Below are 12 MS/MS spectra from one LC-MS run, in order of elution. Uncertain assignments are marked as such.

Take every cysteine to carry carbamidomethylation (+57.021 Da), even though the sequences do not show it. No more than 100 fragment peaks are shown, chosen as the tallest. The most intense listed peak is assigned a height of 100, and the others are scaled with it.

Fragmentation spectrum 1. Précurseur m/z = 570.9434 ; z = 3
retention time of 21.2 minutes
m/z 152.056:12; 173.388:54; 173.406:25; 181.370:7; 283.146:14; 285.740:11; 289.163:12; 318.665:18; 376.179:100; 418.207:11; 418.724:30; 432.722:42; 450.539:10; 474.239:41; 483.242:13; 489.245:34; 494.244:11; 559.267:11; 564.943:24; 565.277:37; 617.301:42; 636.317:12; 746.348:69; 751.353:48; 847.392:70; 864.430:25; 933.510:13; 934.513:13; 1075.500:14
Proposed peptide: AREHAAN(deam)LTQ(deam)QAENR [95%]
Modifications: deamidation on N7 and deamidation on Q10 | Residues the ladder does not order: A1-H4, N14-R15
Identified fragments:
- 283.15: b5++
- 289.16: y2
- 318.67: b6++
- 376.18: b7++
- 418.21: y3
- 432.72: b8++
- 474.24: b9-H2O++
- 483.24: b9++
- 489.25: y4
- 494.24: b4
- 564.94: precursor-H2O+++
- 565.28: b5
- 617.30: y5
- 636.32: b6
- 746.35: y6
- 751.35: b7
- 847.39: y7
- 864.43: b8
- 1075.50: y9

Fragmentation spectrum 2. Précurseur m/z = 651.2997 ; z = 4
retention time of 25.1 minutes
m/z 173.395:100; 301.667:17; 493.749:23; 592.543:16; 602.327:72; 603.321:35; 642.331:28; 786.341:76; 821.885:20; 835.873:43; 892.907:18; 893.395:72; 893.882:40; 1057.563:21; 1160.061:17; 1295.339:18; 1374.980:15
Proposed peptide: GREVTFDQEHAN(deam)GEVDQSPTQTR [50%]; GREVTFDQ(deam)EHANGEVDQSPTQTR [10%]
The fragments leave the site open.
Identified fragments (first sequence):
- 301.67: y5++
- 602.33: y5
- 786.34: b14++
- 835.87: b15++
- 893.40: b16++

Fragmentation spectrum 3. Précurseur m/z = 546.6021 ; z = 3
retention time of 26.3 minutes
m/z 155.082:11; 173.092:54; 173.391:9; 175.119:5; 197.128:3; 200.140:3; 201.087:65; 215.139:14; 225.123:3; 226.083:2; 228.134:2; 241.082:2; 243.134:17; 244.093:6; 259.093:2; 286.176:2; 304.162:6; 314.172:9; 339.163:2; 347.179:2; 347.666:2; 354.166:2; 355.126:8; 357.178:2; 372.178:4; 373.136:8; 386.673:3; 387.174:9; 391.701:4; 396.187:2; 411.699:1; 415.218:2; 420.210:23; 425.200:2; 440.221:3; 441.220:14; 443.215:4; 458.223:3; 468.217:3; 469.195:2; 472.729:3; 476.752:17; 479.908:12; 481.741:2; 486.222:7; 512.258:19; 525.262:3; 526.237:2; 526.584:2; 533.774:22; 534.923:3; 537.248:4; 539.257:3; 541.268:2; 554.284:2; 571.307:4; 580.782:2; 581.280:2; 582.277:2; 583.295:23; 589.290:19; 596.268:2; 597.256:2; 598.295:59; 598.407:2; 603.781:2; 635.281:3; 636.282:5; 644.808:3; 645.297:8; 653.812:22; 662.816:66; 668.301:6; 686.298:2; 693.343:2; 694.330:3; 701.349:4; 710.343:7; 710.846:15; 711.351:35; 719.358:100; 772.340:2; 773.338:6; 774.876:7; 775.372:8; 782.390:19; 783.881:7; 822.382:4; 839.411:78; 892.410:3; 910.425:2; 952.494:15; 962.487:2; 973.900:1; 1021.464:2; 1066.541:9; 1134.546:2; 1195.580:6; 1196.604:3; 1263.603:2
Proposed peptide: AQ(deam)LEENLGAQAAHER [99%]
Modifications: deamidation on Q2 | Residues the ladder does not order: none
Identified fragments:
- 173.09: a2
- 175.12: y1
- 200.14: internal NL-CO
- 201.09: b2
- 215.14: internal Q(deam)L-CO
- 226.08: internal EN-H2O
- 228.13: internal NL
- 241.08: internal EE-H2O
- 243.13: internal Q(deam)L
- 244.09: internal EN
- 259.09: internal EE
- 286.18: a3
- 304.16: y2
- 314.17: b3
- 347.18: y6-H2O++
- 347.67: y6-NH3++
- 354.17: internal Q(deam)LE-H2O
- 355.13: internal EEN-H2O
- 357.18: internal ENL
- 372.18: internal Q(deam)LE
- 373.14: internal EEN
- 391.70: y7++
- 411.70: y8-NH3++
- 415.22: a4
- 420.21: y8++
- 425.20: b4-H2O
- 441.22: y3
- 443.22: b4
- 476.75: y9++
- 479.91: y13+++
- 486.22: internal LEEN
- 512.26: y4
- 525.26: y10-NH3++
- 533.77: y10++
- 583.30: y5
- 589.29: y11-H2O++
- 598.30: y11++
- 653.81: y12-H2O++
- 662.82: y12++
- 686.30: b6
- 693.34: y6-H2O
- 694.33: y6-NH3
- 710.85: y13-NH3++
- 711.35: y6
- 719.36: y13++
- 774.88: y14-H2O++
- 775.37: y14-NH3++
- 782.39: y7
- 783.88: y14++
- 822.38: y8-NH3
- 839.41: y8
- 910.43: b9-NH3
- 952.49: y9
- 1066.54: y10
- 1195.58: y11

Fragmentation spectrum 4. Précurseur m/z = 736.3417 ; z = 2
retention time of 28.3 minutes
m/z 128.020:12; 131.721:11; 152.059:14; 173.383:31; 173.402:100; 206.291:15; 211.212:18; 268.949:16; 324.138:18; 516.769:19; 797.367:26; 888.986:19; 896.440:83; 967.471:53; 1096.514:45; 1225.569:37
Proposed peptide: IAAHQM(ox)EVAEEDL [80%]
Identified fragments:
- 797.37: b7
- 896.44: b8
- 967.47: b9
- 1096.51: b10
- 1225.57: b11

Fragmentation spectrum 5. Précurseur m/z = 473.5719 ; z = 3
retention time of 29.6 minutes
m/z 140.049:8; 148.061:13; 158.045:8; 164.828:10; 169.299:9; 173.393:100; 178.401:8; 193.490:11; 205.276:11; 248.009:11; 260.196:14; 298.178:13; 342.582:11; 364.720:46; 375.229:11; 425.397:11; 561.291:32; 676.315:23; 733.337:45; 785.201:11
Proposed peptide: TTIIEGAGDDADIK [90%]
Modifications: none | Specificity: one end was not made by the enzyme | Residues the ladder does not order: T1-A7, D10-A11, I13-K14
Identified fragments:
- 260.20: y2
- 298.18: b3-H2O
- 375.23: y3
- 561.29: y5
- 676.32: y6
- 733.34: y7

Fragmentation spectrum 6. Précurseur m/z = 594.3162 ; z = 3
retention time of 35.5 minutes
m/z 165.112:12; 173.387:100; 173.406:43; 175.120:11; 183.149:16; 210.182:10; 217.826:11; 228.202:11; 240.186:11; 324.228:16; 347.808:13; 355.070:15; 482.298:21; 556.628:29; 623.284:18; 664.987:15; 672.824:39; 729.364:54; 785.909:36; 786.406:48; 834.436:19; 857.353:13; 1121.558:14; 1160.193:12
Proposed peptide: LPILVQPSGRPW(diox)DDR [35%]
Identified fragments:
- 175.12: y1
- 183.15: a2
- 324.23: b3
- 556.63: y14+++
- 623.28: y10++
- 672.82: y11++
- 729.36: y12++
- 785.91: y13++
- 786.41: y13++ 13C
- 834.44: y14++

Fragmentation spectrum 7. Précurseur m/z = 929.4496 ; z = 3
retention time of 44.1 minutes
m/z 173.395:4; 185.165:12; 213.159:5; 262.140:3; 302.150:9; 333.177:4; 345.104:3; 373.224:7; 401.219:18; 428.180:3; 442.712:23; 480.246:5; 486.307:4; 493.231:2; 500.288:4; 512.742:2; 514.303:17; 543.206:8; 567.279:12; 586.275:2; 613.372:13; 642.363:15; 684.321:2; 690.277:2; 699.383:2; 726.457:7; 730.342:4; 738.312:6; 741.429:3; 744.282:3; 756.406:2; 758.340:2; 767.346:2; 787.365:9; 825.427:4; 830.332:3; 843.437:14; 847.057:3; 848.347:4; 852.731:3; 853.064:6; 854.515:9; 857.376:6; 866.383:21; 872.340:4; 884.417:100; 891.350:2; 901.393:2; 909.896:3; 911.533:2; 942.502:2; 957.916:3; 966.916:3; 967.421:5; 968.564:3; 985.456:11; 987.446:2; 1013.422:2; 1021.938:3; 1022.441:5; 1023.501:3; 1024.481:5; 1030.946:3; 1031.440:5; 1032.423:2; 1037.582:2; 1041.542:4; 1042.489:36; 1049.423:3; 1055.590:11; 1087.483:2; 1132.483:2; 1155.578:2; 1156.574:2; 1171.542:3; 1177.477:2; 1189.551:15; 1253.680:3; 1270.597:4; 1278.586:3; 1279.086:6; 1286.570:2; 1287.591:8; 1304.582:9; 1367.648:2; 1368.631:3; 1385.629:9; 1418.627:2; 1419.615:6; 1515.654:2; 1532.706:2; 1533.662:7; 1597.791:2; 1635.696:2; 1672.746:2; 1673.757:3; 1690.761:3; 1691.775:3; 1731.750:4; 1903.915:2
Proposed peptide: VIPGFVIQGGSPTNN(deam)DFGTPGYSFADK [50%]; VIPGFVIQGGSPTN(deam)NDFGTPGYSFADK [45%]
The fragments leave the site open.
Identified fragments (first sequence):
- 185.17: a2
- 213.16: b2
- 262.14: y2
- 302.15: internal PGF
- 333.18: y3
- 345.10: internal NN(deam)D
- 401.22: internal PGFV
- 428.18: internal PTNN(deam)
- 442.71: y8++
- 480.25: y4
- 486.31: a5
- 493.23: y9++
- 512.74: y10-H2O++
- 514.30: b5
- 543.21: internal PTNN(deam)D
- 567.28: y5
- 586.28: y11-H2O++
- 613.37: b6
- 642.36: internal PGFVIQ
- 690.28: internal PTNN(deam)DF
- 726.46: b7
- 730.34: y6
- 787.37: y7
- 854.52: b8
- 857.38: y16-H2O++
- 866.38: y16++
- 884.42: y8
- 901.39: y17-NH3++
- 909.90: y17++
- 911.53: b9
- 957.92: y19-H2O++
- 966.92: y19++
- 967.42: y19++ 13C
- 968.56: b10
- 985.46: y9
- 1021.94: y20-H2O++
- 1022.44: y20-NH3++
- 1024.48: y10-H2O
- 1030.95: y20++
- 1031.44: y20++ 13C
- 1037.58: b11-H2O
- 1042.49: y10
- 1055.59: b11
- 1087.48: y21++
- 1171.54: y11-H2O
- 1189.55: y11
- 1253.68: b13
- 1278.59: y25-H2O++
- 1279.09: y25-NH3++
- 1286.57: y12-H2O
- 1287.59: y25++
- 1304.58: y12
- 1419.62: y13
- 1515.65: y14-H2O
- 1533.66: y14
- 1597.79: b16
- 1731.75: y16

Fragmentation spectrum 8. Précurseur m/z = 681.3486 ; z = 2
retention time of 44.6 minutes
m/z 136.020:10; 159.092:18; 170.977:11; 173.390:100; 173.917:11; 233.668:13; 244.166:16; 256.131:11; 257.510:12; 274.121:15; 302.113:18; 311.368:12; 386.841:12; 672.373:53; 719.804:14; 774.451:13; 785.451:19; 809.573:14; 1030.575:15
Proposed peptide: DWFQIPYPAPK [90%]
Modifications: none | Specificity: one end was not made by the enzyme | Residues the ladder does not order: D1-W2, F3-Q4, P6-A9, P10-K11
Identified fragments:
- 159.09: imm. W
- 244.17: y2
- 274.12: a2
- 302.11: b2
- 672.37: y6
- 785.45: y7

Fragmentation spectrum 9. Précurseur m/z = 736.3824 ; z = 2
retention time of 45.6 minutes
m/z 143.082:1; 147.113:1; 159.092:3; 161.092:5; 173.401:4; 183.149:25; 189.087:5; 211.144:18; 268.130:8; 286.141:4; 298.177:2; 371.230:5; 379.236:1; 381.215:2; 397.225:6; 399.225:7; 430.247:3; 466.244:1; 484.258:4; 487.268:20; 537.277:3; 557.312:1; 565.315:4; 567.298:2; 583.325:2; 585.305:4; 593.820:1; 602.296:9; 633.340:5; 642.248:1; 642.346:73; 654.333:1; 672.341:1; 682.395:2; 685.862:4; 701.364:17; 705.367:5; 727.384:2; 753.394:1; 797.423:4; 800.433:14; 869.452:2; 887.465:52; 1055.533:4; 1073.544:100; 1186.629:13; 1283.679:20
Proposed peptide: TSPIWSVVDGPWK [99%]
Modifications: none | Specificity: one end was not made by the enzyme | Residues the ladder does not order: P11-W12
Identified fragments:
- 147.11: y1
- 159.09: imm. W
- 161.09: a2
- 183.15: internal PI-CO
- 189.09: b2
- 211.14: internal PI
- 268.13: b3-H2O
- 286.14: b3
- 298.18: internal SPI
- 371.23: a4
- 381.22: b4-H2O
- 397.23: internal PIW
- 399.23: b4
- 430.25: y3
- 484.26: internal SPIW
- 487.27: y4
- 537.28: y9++
- 557.31: a5
- 567.30: b5-H2O
- 583.33: internal PIWSV
- 585.31: b5
- 593.82: y10++
- 602.30: y5
- 633.34: y11-H2O++
- 642.35: y11++
- 654.33: b6-H2O
- 672.34: b6
- 682.40: internal PIWSVV
- 685.86: y12++
- 701.36: y6
- 727.38: precursor-H2O++
- 753.39: b7-H2O
- 800.43: y7
- 869.45: y8-H2O
- 887.47: y8
- 1055.53: y9-H2O
- 1073.54: y9
- 1186.63: y10
- 1283.68: y11

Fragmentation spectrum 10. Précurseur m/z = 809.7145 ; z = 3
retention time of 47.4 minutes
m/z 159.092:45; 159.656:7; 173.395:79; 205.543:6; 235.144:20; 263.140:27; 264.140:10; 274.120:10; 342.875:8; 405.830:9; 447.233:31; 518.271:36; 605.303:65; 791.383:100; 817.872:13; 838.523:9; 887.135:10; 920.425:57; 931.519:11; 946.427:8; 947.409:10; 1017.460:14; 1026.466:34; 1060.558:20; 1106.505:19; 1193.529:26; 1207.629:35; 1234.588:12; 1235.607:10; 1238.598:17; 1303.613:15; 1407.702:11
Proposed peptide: VYLPFSSPEDVSWEWSASANR [90%]
Modifications: none | Specificity: one end was not made by the enzyme | Residues the ladder does not order: V1-Y2, P4-V11, S18-R21
Identified fragments:
- 159.09: imm. W
- 235.14: a2
- 263.14: b2
- 274.12: internal SW
- 447.23: y4
- 518.27: y5
- 605.30: y6
- 791.38: y7
- 920.43: y8
- 1017.46: y18-H2O++
- 1026.47: y18++
- 1106.51: y9
- 1193.53: y10

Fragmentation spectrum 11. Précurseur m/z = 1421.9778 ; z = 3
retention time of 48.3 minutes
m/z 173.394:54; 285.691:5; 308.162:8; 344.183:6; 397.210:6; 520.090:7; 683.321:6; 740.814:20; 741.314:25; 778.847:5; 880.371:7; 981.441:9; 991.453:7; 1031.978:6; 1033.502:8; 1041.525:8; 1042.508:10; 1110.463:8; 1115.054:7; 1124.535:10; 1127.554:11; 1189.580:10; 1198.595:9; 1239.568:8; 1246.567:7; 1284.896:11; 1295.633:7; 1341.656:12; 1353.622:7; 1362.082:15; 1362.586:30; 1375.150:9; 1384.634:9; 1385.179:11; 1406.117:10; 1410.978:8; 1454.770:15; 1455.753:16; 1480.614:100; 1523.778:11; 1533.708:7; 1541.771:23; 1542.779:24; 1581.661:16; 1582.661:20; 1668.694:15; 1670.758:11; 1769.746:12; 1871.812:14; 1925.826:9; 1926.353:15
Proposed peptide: ELTAPPFGHFPFLSPN(deam)GSSVYFTTSTPGSEETCESDIEK [90%]
Modifications: deamidation on N16 | Residues the ladder does not order: E1-T3, A4-F12, P15-V20, Y21-T23, P27-E30, E31-T32, C33-K39
Identified fragments:
- 344.18: b3
- 397.21: b4-H2O
- 740.81: y13++
- 741.31: y13++ 13C
- 880.37: y7
- 1033.50: b20-H2O++
- 1042.51: b20++
- 1110.46: y9
- 1115.05: b21-H2O++
- 1239.57: b23-NH3++
- 1341.66: b12
- 1362.08: y25++
- 1362.59: y25++ 13C
- 1454.77: b13
- 1480.61: y13
- 1523.78: b14-H2O
- 1541.77: b14
- 1542.78: b14 13C
- 1581.66: y14
- 1582.66: y14 13C
- 1668.69: y15
- 1769.75: y16
- 1871.81: b35-H2O++

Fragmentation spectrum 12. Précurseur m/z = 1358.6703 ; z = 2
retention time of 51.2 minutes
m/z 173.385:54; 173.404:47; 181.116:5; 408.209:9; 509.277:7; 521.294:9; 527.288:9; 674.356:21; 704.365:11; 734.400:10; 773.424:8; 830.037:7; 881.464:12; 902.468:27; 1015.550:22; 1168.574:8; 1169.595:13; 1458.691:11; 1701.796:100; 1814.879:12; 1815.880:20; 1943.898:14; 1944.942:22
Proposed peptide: PTLSQFVELPFSSDSAEFNVLSSSK [90%]
Modifications: none | Residues the ladder does not order: P1-Q5, P10-D14, S15-E17, N19-V20, S22-K25
Identified fragments:
- 408.21: y4
- 509.28: b5-H2O
- 521.29: y5
- 527.29: b5
- 674.36: b6
- 734.40: y7
- 773.42: b7
- 881.46: y8
- 902.47: b8
- 1015.55: b9
- 1168.57: y11
- 1701.80: y16
- 1814.88: y17
- 1815.88: y17 13C
- 1943.90: y18

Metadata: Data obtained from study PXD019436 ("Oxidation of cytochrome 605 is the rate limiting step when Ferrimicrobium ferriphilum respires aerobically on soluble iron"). Sample origin: Ferrimicrobium acidiphilum DSM 19497. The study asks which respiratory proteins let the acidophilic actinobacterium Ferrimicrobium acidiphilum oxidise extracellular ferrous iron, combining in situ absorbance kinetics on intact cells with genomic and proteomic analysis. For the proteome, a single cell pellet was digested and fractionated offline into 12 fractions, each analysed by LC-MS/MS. Peptides were generated by digestion with trypsin. Acquired on Orbitrap Fusion with HCD.